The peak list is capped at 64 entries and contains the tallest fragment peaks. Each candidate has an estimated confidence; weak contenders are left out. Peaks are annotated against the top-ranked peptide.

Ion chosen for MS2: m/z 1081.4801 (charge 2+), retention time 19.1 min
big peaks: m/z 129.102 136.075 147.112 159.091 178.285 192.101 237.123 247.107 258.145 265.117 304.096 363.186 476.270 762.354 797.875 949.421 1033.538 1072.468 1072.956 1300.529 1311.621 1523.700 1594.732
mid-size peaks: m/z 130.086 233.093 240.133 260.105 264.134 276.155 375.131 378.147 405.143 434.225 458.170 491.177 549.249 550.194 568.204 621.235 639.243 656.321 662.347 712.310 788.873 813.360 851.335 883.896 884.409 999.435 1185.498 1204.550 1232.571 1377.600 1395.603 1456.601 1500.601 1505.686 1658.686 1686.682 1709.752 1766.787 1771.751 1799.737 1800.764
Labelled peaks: 147.112 (y1+); 276.155 (y2+); 363.186 (y3+); 476.270 (y4+); 662.347 (y5+); 1033.538 (y8+); 1311.621 (y10+); 656.321 (y10++); 1523.700 (y12+); 762.354 (y12++); 1594.732 (y13+); 797.875 (y13++); 1709.752 (y14+); 1766.787 (y15+); 883.896 (y15++); 949.421 (y16++); 265.117 (b2+); 568.204 (b5+); 639.243 (b6+); 1500.601 (b13+); 1686.682 (b14+); 129.102 (y1-H2O+); 130.086 (y1-NH3+); 258.145 (y2-H2O+); 1505.686 (y12-H2O+); 788.873 (y13-H2O++); 247.107 (b2-H2O+); 378.147 (b3-H2O+); 550.194 (b5-H2O+); 621.235 (b6-H2O+); 237.123 (a2+); 1658.686 (a14+); 1072.468 (parent-H2O++); 1072.956 (parent-NH3++); 233.093 (internal TM); 304.096 (internal MGD); 375.131 (internal MGDA); 405.143 (internal TMGD); 491.177 (internal PDYD); 136.075 (imm. Y); 159.091 (imm. W)
Call: YTMGDAPDYDRSQWLSEK
Estimated confidence: secure, 99%
Lower-ranked matches: -
PTMs: none | Elemental formula: C94H136N24O33S | Mass error: +1.6 ppm | Backbone bonds with an ion: 12 of 17
Likely co-fragmented peptide: QYANDNGVDGEWTYDDATK, 2+, precursor 1081.45. Ions: 434.225 (y4+); 549.249 (y5+); 712.310 (y6+); 813.360 (y7+); 999.435 (y8+); 1185.498 (y10+); 1300.529 (y11+); 1799.737 (y16+)

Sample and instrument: Source organism: Mus musculus. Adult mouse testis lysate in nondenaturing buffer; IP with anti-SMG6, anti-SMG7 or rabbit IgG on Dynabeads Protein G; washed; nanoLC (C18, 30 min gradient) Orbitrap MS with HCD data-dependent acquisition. Experimental condition: material: chromatoid body from testis; genotype: Smg6 germ-cell conditional knockout (Ngn3-Cre); extract: DDX4 immunoprecipitation (chromatoid body isolation). Protein digestion was performed with trypsin. Acquisition details: instrument LTQ Orbitrap Elite, fragmentation HCD.